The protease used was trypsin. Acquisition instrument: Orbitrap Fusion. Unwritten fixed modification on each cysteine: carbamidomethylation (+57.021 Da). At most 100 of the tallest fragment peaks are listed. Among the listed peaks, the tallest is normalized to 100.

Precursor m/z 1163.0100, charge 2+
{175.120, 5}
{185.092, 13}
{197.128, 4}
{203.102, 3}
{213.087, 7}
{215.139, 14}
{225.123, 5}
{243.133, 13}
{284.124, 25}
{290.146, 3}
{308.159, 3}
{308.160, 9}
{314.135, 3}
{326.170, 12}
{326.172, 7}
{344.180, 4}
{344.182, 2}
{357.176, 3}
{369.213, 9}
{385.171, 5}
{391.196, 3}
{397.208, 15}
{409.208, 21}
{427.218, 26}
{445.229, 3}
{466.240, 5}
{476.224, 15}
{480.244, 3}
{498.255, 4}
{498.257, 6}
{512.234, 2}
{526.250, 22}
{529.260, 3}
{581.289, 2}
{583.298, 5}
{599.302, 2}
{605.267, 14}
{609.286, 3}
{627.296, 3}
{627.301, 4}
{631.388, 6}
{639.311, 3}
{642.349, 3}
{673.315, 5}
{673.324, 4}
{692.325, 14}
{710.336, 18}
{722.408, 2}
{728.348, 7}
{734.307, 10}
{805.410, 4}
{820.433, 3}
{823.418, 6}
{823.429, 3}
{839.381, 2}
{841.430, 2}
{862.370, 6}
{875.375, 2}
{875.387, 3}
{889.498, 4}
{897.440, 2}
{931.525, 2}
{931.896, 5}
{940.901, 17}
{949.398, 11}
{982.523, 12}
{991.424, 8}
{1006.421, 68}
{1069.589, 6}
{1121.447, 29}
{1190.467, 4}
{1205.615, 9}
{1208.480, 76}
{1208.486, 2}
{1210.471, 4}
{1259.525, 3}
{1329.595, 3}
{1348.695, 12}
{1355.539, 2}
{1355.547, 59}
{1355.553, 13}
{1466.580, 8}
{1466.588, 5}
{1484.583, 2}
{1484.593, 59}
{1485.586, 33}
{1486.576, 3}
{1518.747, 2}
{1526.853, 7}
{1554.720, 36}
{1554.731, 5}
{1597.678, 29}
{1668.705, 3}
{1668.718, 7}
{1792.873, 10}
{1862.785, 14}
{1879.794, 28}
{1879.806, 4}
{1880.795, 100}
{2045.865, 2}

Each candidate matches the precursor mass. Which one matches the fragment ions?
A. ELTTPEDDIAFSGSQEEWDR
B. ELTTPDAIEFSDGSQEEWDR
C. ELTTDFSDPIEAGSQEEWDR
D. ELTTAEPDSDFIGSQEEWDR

Result: B, ELTTPDAIEFSDGSQEEWDR.

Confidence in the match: confident
Fragment ions: 175.120 is y1, 185.092 is int. PD-CO, 203.102 is int. TT, 213.087 is int. PD, 215.139 is a2, 225.123 is b2-H2O, 243.133 is b2, 284.124 is int. PDA, 290.146 is y2, 314.135 is int. TPD, 326.170 is b3-H2O, 344.182 is b3, 385.171 is int. TPDA, 397.208 is int. PDAI, 427.218 is b4-H2O, 445.229 is b4, 476.224 is y3, 526.250 is int. PDAIE, 605.267 is y4, 673.315 is int. PDAIEF, 710.336 is b7-H2O, 728.348 is b7, 734.307 is y5, 823.418 is b8-H2O, 841.430 is b8, 862.370 is y6, 931.896 is y16-H2O 2+, 940.901 is y16 2+, 949.398 is y7, 991.424 is y17 2+, 1006.421 is y8, 1121.447 is y9, 1190.467 is y10-H2O, 1208.480 is y10, 1355.547 is y11, 1466.580 is y12-H2O, 1484.593 is y12, 1485.586 is y12 isotope, 1597.678 is y13, 1668.718 is y14, 1862.785 is y16-H2O, 1880.795 is y16